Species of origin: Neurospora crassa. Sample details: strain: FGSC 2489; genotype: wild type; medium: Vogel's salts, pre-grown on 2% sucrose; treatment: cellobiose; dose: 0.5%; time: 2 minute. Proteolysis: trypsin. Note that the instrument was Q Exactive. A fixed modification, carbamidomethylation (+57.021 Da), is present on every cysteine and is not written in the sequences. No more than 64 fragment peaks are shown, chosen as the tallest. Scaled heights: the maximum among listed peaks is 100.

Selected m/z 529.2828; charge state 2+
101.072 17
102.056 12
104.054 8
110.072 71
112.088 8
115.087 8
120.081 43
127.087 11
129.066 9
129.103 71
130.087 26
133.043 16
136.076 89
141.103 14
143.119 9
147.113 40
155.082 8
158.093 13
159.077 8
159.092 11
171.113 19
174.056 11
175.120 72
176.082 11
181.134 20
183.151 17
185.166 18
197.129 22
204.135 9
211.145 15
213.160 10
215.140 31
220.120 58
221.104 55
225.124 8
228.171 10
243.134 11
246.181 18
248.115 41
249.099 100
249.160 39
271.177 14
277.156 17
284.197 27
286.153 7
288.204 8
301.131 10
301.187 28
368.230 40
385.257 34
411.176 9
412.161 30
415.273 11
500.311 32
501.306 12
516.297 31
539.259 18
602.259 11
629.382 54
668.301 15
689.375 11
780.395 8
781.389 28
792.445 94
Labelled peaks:
175.12 y1 +R
288.20 y2 +L
385.26 y3 +P
516.30 y4 +M
629.38 y5 +L
792.45 y6 +Y
158.09 y1-NH3
271.18 y2-NH3
368.23 y3-NH3
248.12 b2-H2O
249.10 b2-NH3
411.18 b3-H2O
412.16 b3-NH3
101.07 a1
183.15 int PL-CO
211.15 int PL
249.16 int YL-CO
277.16 int YL
301.13 int HY
104.05 Imm-M
110.07 Imm-H
112.09 Imm-R-NH3
136.08 Imm-Y
Leading candidate: QHYLMPLR
Confidence: 99%
Next best: none found
Modifications: none; Monoisotopic mass: 1056.5539 Da; Explained intensity: 51%; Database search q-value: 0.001; Source protein: Small ribosomal subunit protein mS42 (rsm26, Q7S2H6); Termini: one end was not made by the enzyme